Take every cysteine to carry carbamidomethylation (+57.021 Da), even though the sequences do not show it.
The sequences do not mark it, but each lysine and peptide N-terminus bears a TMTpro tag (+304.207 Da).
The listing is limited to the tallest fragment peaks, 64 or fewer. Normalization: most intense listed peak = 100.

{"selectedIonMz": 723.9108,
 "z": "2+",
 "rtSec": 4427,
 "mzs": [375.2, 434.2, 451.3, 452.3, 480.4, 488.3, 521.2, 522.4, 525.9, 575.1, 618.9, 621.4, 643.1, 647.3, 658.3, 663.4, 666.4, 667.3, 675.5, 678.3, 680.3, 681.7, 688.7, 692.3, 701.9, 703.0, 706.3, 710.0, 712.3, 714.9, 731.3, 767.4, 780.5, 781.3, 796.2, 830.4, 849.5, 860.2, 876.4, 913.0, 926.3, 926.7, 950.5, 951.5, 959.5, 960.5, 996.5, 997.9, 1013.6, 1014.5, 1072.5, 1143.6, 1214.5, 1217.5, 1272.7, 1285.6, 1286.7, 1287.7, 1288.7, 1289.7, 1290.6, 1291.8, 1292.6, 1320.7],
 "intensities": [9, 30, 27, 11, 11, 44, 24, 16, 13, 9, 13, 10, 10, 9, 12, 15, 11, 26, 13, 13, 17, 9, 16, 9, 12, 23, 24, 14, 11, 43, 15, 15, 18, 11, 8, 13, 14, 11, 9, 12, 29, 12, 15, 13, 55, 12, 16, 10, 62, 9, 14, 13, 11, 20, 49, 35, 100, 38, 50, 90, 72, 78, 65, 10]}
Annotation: 1013.6 y9+ | 959.5 b6+ | 1272.7 b9+ | 488.3 y4+ | 714.9 prec-H2O++ | 434.2 b1+ | 521.2 b2+ | 996.5 y9-NH3+ | 731.3 b4+ | 1072.5 b7+ | 830.4 b5+ | 1143.6 b8+ | 960.5 b6+ isotope | 375.2 y3+ | 1014.5 y9+ isotope
Possible peptides: {"ESPLVELAER": "99%"}
Modifications: only the fixed ones; Molecular formula: C57[13C]7H108N14[15N]2O21; Share of listed intensity explained: 27%; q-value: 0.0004; Protein's organism: Streptomyces formicae; Neutral mass: 1445.807 Da; Stretches of unproven order: P3-L4

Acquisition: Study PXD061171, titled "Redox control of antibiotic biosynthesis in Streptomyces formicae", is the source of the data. Source organism: Streptomyces formicae. The sample: material: whole-cell biomass; medium: SFM agar; time: 5 days growth. Peptides were produced with trypsin as the protease. MS2 spectra: CID, acquired on Orbitrap Eclipse. MS2 resolution: low (0.5 m/z tolerance).